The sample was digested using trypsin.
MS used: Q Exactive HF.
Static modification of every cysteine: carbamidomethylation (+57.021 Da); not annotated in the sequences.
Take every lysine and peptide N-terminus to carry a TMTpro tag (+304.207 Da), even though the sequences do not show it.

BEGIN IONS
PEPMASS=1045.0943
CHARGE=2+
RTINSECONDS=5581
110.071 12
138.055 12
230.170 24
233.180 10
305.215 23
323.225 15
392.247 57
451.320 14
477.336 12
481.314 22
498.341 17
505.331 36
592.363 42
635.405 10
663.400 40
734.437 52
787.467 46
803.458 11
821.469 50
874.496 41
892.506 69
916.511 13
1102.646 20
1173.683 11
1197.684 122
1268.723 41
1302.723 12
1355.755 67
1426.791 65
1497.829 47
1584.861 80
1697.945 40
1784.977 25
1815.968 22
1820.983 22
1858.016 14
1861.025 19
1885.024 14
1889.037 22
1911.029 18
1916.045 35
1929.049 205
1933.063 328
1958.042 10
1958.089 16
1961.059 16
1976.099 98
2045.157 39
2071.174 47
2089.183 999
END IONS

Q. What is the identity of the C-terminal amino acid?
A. L/I (leucine or isoleucine).

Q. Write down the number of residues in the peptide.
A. It has 18 residues.

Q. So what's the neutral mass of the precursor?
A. (m/z − 1.00728) × 2 = 2088.174 Da.

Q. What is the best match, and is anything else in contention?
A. SLSAASAPLAETSTPLRL
Match confidence: 0.99

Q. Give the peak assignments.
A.
mz,ion
305.22,whole tag
392.25,b1
477.34,a2
481.31,y4-NH3
498.34,y4
505.33,b2
592.36,b3
635.41,a4
663.40,b4
734.44,b5
787.47,y7
803.46,b6-H2O
821.47,b6
874.50,b7-H2O
892.51,b7
916.51,y8
1102.65,b9
1173.68,b10
1197.68,y11
1268.72,y12
1302.72,b11
1355.76,y13
1426.79,y14
1497.83,y15
1584.86,y16
1697.95,y17
1958.09,b17
2089.18,parent

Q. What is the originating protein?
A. ProSAAS (Pcsk1n, Q9QXU9), residues 42 to 59.

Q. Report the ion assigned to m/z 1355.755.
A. The peak at m/z 1355.755 is the ion y13, which here means the last 13 residues (SAPLAETSTPLRL), charge 1+.